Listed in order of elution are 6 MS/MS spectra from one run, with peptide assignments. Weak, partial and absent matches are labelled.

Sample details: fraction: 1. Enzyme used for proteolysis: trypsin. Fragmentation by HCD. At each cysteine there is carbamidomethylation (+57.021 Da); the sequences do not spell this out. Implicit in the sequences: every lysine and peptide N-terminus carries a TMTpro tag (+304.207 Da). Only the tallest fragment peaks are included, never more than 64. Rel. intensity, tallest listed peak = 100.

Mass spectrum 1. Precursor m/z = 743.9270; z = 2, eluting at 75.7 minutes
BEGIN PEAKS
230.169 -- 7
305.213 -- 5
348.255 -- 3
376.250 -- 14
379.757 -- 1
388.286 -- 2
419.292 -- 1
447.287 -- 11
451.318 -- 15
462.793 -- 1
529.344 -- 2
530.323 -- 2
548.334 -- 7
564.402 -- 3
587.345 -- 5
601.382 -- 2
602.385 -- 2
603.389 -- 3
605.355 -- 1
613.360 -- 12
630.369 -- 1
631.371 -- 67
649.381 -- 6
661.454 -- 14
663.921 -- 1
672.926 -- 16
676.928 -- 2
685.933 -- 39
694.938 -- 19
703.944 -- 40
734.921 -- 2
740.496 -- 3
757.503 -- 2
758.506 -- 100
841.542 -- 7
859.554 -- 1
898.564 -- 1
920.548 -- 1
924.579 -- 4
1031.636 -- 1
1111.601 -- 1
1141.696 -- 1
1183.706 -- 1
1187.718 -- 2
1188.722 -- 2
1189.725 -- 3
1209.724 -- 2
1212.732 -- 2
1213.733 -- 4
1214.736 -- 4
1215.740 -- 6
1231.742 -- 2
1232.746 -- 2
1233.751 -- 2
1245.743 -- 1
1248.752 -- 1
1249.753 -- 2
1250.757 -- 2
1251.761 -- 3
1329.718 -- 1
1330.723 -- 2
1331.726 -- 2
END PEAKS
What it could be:
#1 AATT[Phospho]PPIK (0.98)
Modifications: phosphorylation on T4 | Bond coverage: 7 of 7
Peak annotations:
BEGIN PEAKS
230.169 -- 7 "?"
305.213 -- 5 "whole tag"
348.255 -- 3 "a1"
376.250 -- 14 "b1"
379.757 -- 1 "y4(2+)"
388.286 -- 2 "?"
419.292 -- 1 "a2"
447.287 -- 11 "b2"
451.318 -- 15 "y1"
462.793 -- 1 "?"
529.344 -- 2 "?"
530.323 -- 2 "b3-18"
548.334 -- 7 "b3"
564.402 -- 3 "y2"
587.345 -- 5 "?"
601.382 -- 2 "?"
602.385 -- 2 "?"
603.389 -- 3 "?"
605.355 -- 1 "?"
613.360 -- 12 "?"
630.369 -- 1 "?"
631.371 -- 67 "b4-98"
649.381 -- 6 "?"
661.454 -- 14 "y3"
663.921 -- 1 "?"
672.926 -- 16 "?"
676.928 -- 2 "?"
685.933 -- 39 "?"
694.938 -- 19 "precursor-98(2+)"
703.944 -- 40 "?"
734.921 -- 2 "precursor-18(2+)"
740.496 -- 3 "y4-18"
757.503 -- 2 "?"
758.506 -- 100 "y4"
841.542 -- 7 "y5-98"
859.554 -- 1 "?"
898.564 -- 1 "?"
920.548 -- 1 "?"
924.579 -- 4 "?"
1031.636 -- 1 "?"
1111.601 -- 1 "y7"
1141.696 -- 1 "?"
1183.706 -- 1 "?"
1187.718 -- 2 "?"
1188.722 -- 2 "?"
1189.725 -- 3 "?"
1209.724 -- 2 "?"
1212.732 -- 2 "?"
1213.733 -- 4 "?"
1214.736 -- 4 "?"
1215.740 -- 6 "?"
1231.742 -- 2 "?"
1232.746 -- 2 "?"
1233.751 -- 2 "?"
1245.743 -- 1 "?"
1248.752 -- 1 "?"
1249.753 -- 2 "?"
1250.757 -- 2 "?"
1251.761 -- 3 "?"
1329.718 -- 1 "?"
1330.723 -- 2 "?"
1331.726 -- 2 "?"
END PEAKS

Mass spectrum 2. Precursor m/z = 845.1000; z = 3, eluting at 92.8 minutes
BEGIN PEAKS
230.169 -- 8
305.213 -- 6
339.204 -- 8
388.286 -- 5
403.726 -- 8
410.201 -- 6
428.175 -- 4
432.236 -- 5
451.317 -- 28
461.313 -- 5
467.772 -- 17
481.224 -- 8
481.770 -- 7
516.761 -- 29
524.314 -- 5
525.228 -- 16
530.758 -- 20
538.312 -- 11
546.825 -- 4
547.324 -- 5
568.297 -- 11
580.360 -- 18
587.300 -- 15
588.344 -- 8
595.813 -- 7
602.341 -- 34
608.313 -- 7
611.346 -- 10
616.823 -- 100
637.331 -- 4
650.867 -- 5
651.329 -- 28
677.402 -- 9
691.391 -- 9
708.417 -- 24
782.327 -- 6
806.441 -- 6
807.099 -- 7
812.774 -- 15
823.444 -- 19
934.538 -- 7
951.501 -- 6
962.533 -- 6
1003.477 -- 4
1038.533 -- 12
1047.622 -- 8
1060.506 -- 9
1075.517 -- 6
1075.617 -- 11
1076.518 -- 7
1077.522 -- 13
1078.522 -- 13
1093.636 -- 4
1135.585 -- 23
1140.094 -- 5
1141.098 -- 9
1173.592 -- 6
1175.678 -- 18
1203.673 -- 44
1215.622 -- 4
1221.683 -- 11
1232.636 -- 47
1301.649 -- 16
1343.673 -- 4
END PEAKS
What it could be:
#1 RFS[Phospho]EGVLQPPSQDQEK (0.98)
Modifications: phosphorylation on S3 | Bond coverage: 12 of 15
Peak annotations:
BEGIN PEAKS
230.169 -- 8 "?"
305.213 -- 6 "whole tag"
339.204 -- 8 "b3-98(2+)"
388.286 -- 5 "?"
403.726 -- 8 "b4-98(2+)"
410.201 -- 6 "int. QPPS"
428.175 -- 4 "int. PSQD"
432.236 -- 5 "b5-98(2+)"
451.317 -- 28 "y1"
461.313 -- 5 "b1"
467.772 -- 17 "?"
481.224 -- 8 "b5(2+)"
481.770 -- 7 "b6-98(2+)"
516.761 -- 29 "?"
524.314 -- 5 "?"
525.228 -- 16 "int. PPSQD"
530.758 -- 20 "b6(2+)"
538.312 -- 11 "b7-98(2+)"
546.825 -- 4 "?"
547.324 -- 5 "?"
568.297 -- 11 "y7(2+)"
580.360 -- 18 "y2"
587.300 -- 15 "b7(2+)"
588.344 -- 8 "?"
595.813 -- 7 "?"
602.341 -- 34 "b8-98(2+)"
608.313 -- 7 "y8-17(2+)"
611.346 -- 10 "?"
616.823 -- 100 "y8(2+)"
637.331 -- 4 "?"
650.867 -- 5 "b9-98(2+)"
651.329 -- 28 "b8(2+)"
677.402 -- 9 "b3-98"
691.391 -- 9 "y3-17"
708.417 -- 24 "y3"
782.327 -- 6 "?"
806.441 -- 6 "b4-98"
807.099 -- 7 "?"
812.774 -- 15 "?"
823.444 -- 19 "y4"
934.538 -- 7 "?"
951.501 -- 6 "y5"
962.533 -- 6 "b6-98"
1003.477 -- 4 "?"
1038.533 -- 12 "y6"
1047.622 -- 8 "?"
1060.506 -- 9 "b6"
1075.517 -- 6 "?"
1075.617 -- 11 "b7-98"
1076.518 -- 7 "?"
1077.522 -- 13 "?"
1078.522 -- 13 "?"
1093.636 -- 4 "?"
1135.585 -- 23 "y7"
1140.094 -- 5 "?"
1141.098 -- 9 "?"
1173.592 -- 6 "b7"
1175.678 -- 18 "?"
1203.673 -- 44 "b8-98"
1215.622 -- 4 "?"
1221.683 -- 11 "?"
1232.636 -- 47 "y8"
1301.649 -- 16 "b8"
1343.673 -- 4 "y9-17"
END PEAKS

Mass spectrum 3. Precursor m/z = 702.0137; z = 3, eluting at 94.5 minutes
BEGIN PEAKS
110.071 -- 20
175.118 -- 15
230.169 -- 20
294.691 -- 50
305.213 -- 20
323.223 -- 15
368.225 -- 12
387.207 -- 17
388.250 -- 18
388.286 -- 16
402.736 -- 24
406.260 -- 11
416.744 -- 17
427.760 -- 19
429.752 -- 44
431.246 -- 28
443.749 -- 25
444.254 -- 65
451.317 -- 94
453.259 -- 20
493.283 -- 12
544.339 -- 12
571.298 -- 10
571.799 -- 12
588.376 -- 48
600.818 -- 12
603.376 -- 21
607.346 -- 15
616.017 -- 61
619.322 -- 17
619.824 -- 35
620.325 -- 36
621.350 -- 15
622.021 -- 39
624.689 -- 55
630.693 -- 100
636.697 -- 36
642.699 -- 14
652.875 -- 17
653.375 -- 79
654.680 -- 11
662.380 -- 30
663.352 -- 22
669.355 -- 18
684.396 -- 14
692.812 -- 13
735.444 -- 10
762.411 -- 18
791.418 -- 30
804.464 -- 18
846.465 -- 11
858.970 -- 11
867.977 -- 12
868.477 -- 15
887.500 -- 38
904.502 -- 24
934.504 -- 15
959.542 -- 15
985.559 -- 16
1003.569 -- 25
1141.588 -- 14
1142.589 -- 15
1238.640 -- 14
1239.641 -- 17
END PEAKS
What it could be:
#1 TTNTS[Phospho]LVTS[Phospho]FHK (0.55)
#2 TTNT[Phospho]SLVTS[Phospho]FHK (0.35)
#3 TT[Phospho]NTSLVTS[Phospho]FHK (0.05)
The fragments leave the site open.
Peak annotations, taking the likeliest candidate:
BEGIN PEAKS
110.071 -- 20 "immonium H"
175.118 -- 15 "?"
230.169 -- 20 "?"
294.691 -- 50 "y2(2+)"
305.213 -- 20 "whole tag"
323.223 -- 15 "?"
368.225 -- 12 "y3(2+)"
387.207 -- 17 "?"
388.250 -- 18 "?"
388.286 -- 16 "?"
402.736 -- 24 "y4-98(2+)"
406.260 -- 11 "b1"
416.744 -- 17 "?"
427.760 -- 19 "?"
429.752 -- 44 "?"
431.246 -- 28 "?"
443.749 -- 25 "?"
444.254 -- 65 "?"
451.317 -- 94 "y1"
453.259 -- 20 "y5-98(2+)"
493.283 -- 12 "?"
544.339 -- 12 "?"
571.298 -- 10 "?"
571.799 -- 12 "?"
588.376 -- 48 "y2"
600.818 -- 12 "?"
603.376 -- 21 "?"
607.346 -- 15 "?"
616.017 -- 61 "?"
619.322 -- 17 "?"
619.824 -- 35 "?"
620.325 -- 36 "?"
621.350 -- 15 "b3"
622.021 -- 39 "?"
624.689 -- 55 "?"
630.693 -- 100 "?"
636.697 -- 36 "?"
642.699 -- 14 "?"
652.875 -- 17 "?"
653.375 -- 79 "?"
654.680 -- 11 "?"
662.380 -- 30 "?"
663.352 -- 22 "?"
669.355 -- 18 "precursor-98(3+)"
684.396 -- 14 "?"
692.812 -- 13 "?"
735.444 -- 10 "y3"
762.411 -- 18 "?"
791.418 -- 30 "b5-98"
804.464 -- 18 "y4-98"
846.465 -- 11 "?"
858.970 -- 11 "?"
867.977 -- 12 "?"
868.477 -- 15 "?"
887.500 -- 38 "?"
904.502 -- 24 "b6-98"
934.504 -- 15 "?"
959.542 -- 15 "?"
985.559 -- 16 "?"
1003.569 -- 25 "b7-98"
1141.588 -- 14 "?"
1142.589 -- 15 "?"
1238.640 -- 14 "?"
1239.641 -- 17 "?"
END PEAKS

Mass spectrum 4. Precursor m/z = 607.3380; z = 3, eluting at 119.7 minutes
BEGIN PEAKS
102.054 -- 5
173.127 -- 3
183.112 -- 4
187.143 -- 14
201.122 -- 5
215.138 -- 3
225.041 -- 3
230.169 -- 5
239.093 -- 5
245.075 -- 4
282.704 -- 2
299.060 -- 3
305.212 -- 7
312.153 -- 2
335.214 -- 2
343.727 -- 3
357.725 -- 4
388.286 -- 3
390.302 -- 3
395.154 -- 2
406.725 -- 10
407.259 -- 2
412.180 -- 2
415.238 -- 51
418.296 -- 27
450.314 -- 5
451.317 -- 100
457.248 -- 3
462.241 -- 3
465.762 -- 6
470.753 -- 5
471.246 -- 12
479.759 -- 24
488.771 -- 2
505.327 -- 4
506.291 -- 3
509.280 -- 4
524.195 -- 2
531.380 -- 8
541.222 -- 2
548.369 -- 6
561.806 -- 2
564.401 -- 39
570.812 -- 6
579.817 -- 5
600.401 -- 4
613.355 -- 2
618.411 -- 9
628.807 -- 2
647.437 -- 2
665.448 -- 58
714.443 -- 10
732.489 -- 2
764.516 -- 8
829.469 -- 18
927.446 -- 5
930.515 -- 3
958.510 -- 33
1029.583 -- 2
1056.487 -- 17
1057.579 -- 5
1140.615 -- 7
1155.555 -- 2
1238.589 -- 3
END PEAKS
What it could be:
#1 LLS[Phospho]NDEVTIK (0.90)
Modifications: phosphorylation on S3 | Bond coverage: 7 of 9
Peak annotations:
BEGIN PEAKS
102.054 -- 5 "immonium E"
173.127 -- 3 "int. VT-28"
183.112 -- 4 "int. VT-18"
187.143 -- 14 "int. TI-28"
201.122 -- 5 "int. VT"
215.138 -- 3 "int. TI"
225.041 -- 3 "?"
230.169 -- 5 "?"
239.093 -- 5 "?"
245.075 -- 4 "int. DE"
282.704 -- 2 "y2(2+)"
299.060 -- 3 "?"
305.212 -- 7 "whole tag"
312.153 -- 2 "?"
335.214 -- 2 "?"
343.727 -- 3 "?"
357.725 -- 4 "?"
388.286 -- 3 "?"
390.302 -- 3 "a1"
395.154 -- 2 "?"
406.725 -- 10 "?"
407.259 -- 2 "?"
412.180 -- 2 "?"
415.238 -- 51 "?"
418.296 -- 27 "b1"
450.314 -- 5 "?"
451.317 -- 100 "y1"
457.248 -- 3 "?"
462.241 -- 3 "?"
465.762 -- 6 "?"
470.753 -- 5 "?"
471.246 -- 12 "?"
479.759 -- 24 "?"
488.771 -- 2 "?"
505.327 -- 4 "?"
506.291 -- 3 "?"
509.280 -- 4 "?"
524.195 -- 2 "?"
531.380 -- 8 "b2"
541.222 -- 2 "?"
548.369 -- 6 "?"
561.806 -- 2 "?"
564.401 -- 39 "y2"
570.812 -- 6 "?"
579.817 -- 5 "?"
600.401 -- 4 "b3-98"
613.355 -- 2 "?"
618.411 -- 9 "?"
628.807 -- 2 "?"
647.437 -- 2 "y3-18"
665.448 -- 58 "y3"
714.443 -- 10 "b4-98"
732.489 -- 2 "?"
764.516 -- 8 "y4"
829.469 -- 18 "b5-98"
927.446 -- 5 "b5"
930.515 -- 3 "?"
958.510 -- 33 "b6-98"
1029.583 -- 2 "?"
1056.487 -- 17 "b6"
1057.579 -- 5 "b7-98"
1140.615 -- 7 "?"
1155.555 -- 2 "b7"
1238.589 -- 3 "b8-18"
END PEAKS

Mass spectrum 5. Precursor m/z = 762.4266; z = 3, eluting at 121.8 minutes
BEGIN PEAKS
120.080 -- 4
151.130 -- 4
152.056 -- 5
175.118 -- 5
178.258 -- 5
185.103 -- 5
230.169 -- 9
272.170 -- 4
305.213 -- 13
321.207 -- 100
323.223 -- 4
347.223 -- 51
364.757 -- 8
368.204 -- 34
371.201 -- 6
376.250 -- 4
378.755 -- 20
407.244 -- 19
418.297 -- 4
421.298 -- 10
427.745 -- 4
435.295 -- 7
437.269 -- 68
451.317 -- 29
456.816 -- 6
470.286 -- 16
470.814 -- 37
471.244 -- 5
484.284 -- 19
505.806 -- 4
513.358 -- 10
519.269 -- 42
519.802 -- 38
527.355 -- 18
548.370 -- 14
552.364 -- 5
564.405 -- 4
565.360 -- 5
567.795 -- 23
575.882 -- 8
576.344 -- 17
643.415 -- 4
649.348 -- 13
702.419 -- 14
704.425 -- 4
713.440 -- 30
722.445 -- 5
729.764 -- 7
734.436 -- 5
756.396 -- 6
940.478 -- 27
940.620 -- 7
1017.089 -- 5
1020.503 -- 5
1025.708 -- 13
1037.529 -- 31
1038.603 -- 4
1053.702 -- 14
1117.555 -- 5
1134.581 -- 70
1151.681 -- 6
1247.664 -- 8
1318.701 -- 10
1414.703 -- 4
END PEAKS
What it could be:
#1 RLS[Phospho]LLALPPPSPTTQGPR (0.95)
Modifications: phosphorylation on S3 | Bond coverage: 10 of 17
Peak annotations:
BEGIN PEAKS
120.080 -- 4 "?"
151.130 -- 4 "?"
152.056 -- 5 "?"
175.118 -- 5 "y1"
178.258 -- 5 "?"
185.103 -- 5 "?"
230.169 -- 9 "?"
272.170 -- 4 "y2"
305.213 -- 13 "whole tag"
321.207 -- 100 "?"
323.223 -- 4 "?"
347.223 -- 51 "?"
364.757 -- 8 "?"
368.204 -- 34 "?"
371.201 -- 6 "b3(2+)"
376.250 -- 4 "?"
378.755 -- 20 "b4-98(2+)"
407.244 -- 19 "?"
418.297 -- 4 "?"
421.298 -- 10 "?"
427.745 -- 4 "b4(2+)"
435.295 -- 7 "b5-98(2+)"
437.269 -- 68 "?"
451.317 -- 29 "?"
456.816 -- 6 "?"
470.286 -- 16 "?"
470.814 -- 37 "b6-98(2+)"
471.244 -- 5 "?"
484.284 -- 19 "b5(2+)"
505.806 -- 4 "?"
513.358 -- 10 "?"
519.269 -- 42 "y10(2+)"
519.802 -- 38 "b6(2+)"
527.355 -- 18 "b7-98(2+)"
548.370 -- 14 "?"
552.364 -- 5 "?"
564.405 -- 4 "?"
565.360 -- 5 "?"
567.795 -- 23 "y11(2+)"
575.882 -- 8 "b8-98(2+)"
576.344 -- 17 "b7(2+)"
643.415 -- 4 "b3-98"
649.348 -- 13 "?"
702.419 -- 14 "?"
704.425 -- 4 "?"
713.440 -- 30 "?"
722.445 -- 5 "?"
729.764 -- 7 "precursor-98(3+)"
734.436 -- 5 "?"
756.396 -- 6 "y7"
940.478 -- 27 "y9"
940.620 -- 7 "b6-98"
1017.089 -- 5 "?"
1020.503 -- 5 "y10-17"
1025.708 -- 13 "?"
1037.529 -- 31 "y10"
1038.603 -- 4 "b6"
1053.702 -- 14 "b7-98"
1117.555 -- 5 "y11-17"
1134.581 -- 70 "y11"
1151.681 -- 6 "b7"
1247.664 -- 8 "y12"
1318.701 -- 10 "y13"
1414.703 -- 4 "?"
END PEAKS

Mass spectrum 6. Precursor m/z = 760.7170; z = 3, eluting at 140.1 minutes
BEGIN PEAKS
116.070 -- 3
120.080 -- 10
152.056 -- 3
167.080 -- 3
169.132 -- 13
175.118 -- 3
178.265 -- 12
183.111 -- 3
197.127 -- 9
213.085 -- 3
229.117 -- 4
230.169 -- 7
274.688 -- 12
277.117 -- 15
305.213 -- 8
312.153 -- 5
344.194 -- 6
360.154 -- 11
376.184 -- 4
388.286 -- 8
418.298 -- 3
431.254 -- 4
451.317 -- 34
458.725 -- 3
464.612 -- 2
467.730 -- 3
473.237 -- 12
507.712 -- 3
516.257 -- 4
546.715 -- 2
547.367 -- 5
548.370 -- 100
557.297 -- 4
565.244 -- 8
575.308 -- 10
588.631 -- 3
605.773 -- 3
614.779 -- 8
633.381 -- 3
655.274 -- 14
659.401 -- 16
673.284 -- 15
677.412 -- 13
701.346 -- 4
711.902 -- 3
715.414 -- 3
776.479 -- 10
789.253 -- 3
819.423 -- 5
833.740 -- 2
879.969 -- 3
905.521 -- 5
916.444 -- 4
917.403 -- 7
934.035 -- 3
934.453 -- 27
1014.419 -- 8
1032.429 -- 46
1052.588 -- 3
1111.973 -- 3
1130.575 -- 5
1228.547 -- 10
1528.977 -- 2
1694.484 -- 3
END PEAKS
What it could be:
#1 GS[Phospho]GSPFDPVFEVEPK (0.85)
#2 GSGS[Phospho]PFDPVFEVEPK (0.10)
The fragments leave the site open.
Modifications: phosphorylation on S2 | Bond coverage: 9 of 14
Peak annotations, taking the likeliest candidate:
BEGIN PEAKS
116.070 -- 3 "?"
120.080 -- 10 "immonium F"
152.056 -- 3 "?"
167.080 -- 3 "?"
169.132 -- 13 "int. PV-28"
175.118 -- 3 "?"
178.265 -- 12 "?"
183.111 -- 3 "?"
197.127 -- 9 "int. PV"
213.085 -- 3 "int. DP"
229.117 -- 4 "int. EV"
230.169 -- 7 "?"
274.688 -- 12 "y2(2+)"
277.117 -- 15 "int. FE"
305.213 -- 8 "whole tag"
312.153 -- 5 "int. DPV"
344.194 -- 6 "int. PVF"
360.154 -- 11 "int. PFD"
376.184 -- 4 "int. VFE"
388.286 -- 8 "?"
418.298 -- 3 "?"
431.254 -- 4 "b2-98"
451.317 -- 34 "y1"
458.725 -- 3 "?"
464.612 -- 2 "?"
467.730 -- 3 "?"
473.237 -- 12 "int. PVFE"
507.712 -- 3 "?"
516.257 -- 4 "?"
546.715 -- 2 "?"
547.367 -- 5 "?"
548.370 -- 100 "y2"
557.297 -- 4 "?"
565.244 -- 8 "?"
575.308 -- 10 "b4-98"
588.631 -- 3 "?"
605.773 -- 3 "?"
614.779 -- 8 "?"
633.381 -- 3 "?"
655.274 -- 14 "b4-18"
659.401 -- 16 "y3-18"
673.284 -- 15 "b4"
677.412 -- 13 "y3"
701.346 -- 4 "int. PVFEVE"
711.902 -- 3 "?"
715.414 -- 3 "?"
776.479 -- 10 "y4"
789.253 -- 3 "?"
819.423 -- 5 "b6-98"
833.740 -- 2 "?"
879.969 -- 3 "?"
905.521 -- 5 "y5"
916.444 -- 4 "?"
917.403 -- 7 "b6"
934.035 -- 3 "?"
934.453 -- 27 "b7-98"
1014.419 -- 8 "b7-18"
1032.429 -- 46 "b7"
1052.588 -- 3 "y6"
1111.973 -- 3 "?"
1130.575 -- 5 "b9-98"
1228.547 -- 10 "b9"
1528.977 -- 2 "?"
1694.484 -- 3 "?"
END PEAKS